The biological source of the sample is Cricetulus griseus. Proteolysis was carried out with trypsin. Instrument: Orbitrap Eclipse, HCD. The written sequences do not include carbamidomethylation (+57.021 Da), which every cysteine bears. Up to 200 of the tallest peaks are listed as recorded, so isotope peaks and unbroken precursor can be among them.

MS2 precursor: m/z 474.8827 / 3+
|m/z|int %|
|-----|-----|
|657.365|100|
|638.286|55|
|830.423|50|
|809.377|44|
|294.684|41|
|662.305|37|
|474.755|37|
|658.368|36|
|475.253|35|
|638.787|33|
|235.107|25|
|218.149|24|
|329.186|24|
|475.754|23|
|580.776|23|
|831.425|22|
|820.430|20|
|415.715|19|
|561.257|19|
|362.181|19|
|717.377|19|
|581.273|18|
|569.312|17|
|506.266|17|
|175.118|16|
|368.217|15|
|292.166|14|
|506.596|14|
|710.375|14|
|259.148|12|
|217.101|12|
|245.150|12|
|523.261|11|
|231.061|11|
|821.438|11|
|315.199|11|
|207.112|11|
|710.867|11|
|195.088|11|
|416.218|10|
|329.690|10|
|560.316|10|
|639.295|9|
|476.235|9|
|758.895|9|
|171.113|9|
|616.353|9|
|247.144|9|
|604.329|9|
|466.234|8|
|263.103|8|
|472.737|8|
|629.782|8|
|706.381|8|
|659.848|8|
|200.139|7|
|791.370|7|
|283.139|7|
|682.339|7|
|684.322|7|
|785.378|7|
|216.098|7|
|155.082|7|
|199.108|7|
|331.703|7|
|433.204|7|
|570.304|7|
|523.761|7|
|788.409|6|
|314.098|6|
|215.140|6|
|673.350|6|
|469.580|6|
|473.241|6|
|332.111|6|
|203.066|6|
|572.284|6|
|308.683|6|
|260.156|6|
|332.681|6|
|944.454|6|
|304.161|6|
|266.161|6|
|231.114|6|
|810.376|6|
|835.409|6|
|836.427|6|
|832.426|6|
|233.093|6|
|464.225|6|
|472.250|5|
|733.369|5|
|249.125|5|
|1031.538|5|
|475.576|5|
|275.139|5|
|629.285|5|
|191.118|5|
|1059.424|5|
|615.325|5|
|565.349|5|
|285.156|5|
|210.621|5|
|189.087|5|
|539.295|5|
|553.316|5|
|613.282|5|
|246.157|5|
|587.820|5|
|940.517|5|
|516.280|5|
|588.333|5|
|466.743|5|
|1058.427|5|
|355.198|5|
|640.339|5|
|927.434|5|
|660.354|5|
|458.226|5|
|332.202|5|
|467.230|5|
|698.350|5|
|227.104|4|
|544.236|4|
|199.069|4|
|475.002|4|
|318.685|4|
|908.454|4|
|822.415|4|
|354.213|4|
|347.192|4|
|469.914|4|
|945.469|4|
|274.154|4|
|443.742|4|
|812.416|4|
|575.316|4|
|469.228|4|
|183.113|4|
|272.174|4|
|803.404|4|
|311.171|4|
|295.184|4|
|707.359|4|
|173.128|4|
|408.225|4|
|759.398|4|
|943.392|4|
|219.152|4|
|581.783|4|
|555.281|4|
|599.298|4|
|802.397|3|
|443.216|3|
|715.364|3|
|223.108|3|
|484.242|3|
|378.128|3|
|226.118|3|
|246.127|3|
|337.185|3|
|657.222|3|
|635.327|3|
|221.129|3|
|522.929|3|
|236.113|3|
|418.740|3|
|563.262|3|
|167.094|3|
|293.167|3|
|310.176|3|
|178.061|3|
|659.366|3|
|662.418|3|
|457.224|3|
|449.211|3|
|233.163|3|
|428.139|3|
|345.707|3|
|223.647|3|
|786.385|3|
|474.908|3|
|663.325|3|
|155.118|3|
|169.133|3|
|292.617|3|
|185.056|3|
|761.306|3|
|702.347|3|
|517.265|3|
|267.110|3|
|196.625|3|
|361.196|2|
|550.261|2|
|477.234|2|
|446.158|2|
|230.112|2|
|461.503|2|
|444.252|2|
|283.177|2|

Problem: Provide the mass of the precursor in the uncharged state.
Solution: From (m/z − 1.00728) × 3 we get 1421.626 Da.

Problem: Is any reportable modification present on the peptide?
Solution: No modification to report.

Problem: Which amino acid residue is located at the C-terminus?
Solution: Lysine, i.e. K.

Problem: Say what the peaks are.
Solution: y2-H2O (200.139) | y2 (218.149) | y2 isotope (219.152) | a2 (235.107) | b2 (263.103) | int DDT-H2O (314.098) | int DDT (332.111) | int PEK-H2O (337.185) | y3 (347.192) | int PEK (355.198) | b3 (378.128) | y7 2+ (415.715) | y7 2+ isotope (416.218) | y4-H2O (458.226) | y8-NH3 2+ (464.225) | y8 2+ (472.737) | y8 2+ isotope (473.241) | int PEKE (484.242) | y9 2+ (523.261) | y9 2+ isotope (523.761) | y10 2+ (580.776) | y10 2+ isotope (581.273) | y5 (604.329) | int PEKEE (613.282) | y11-H2O 2+ (629.285) | y11 2+ (638.286) | y11 2+ isotope (638.787) | int PEKEEA (684.322) | y6-H2O (715.364) | y6 (733.369) | y7-H2O (812.416) | y7 (830.423) | y7 isotope (831.425) | y7 2nd isotope (832.426) | y8-NH3 (927.434) | b9-NH3 (1059.424)

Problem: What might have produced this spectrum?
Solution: FDDTNPEKEEAK 99%
Apparently also in the isolation window: HKGPPVFTQEER (3+, m/z 475.58): y1 (175.118) | b2 (266.161) | y2 (304.161) | y3 (433.204) | y4 (561.257) | b6 (616.353) | y5 (662.305) | y6 (809.377)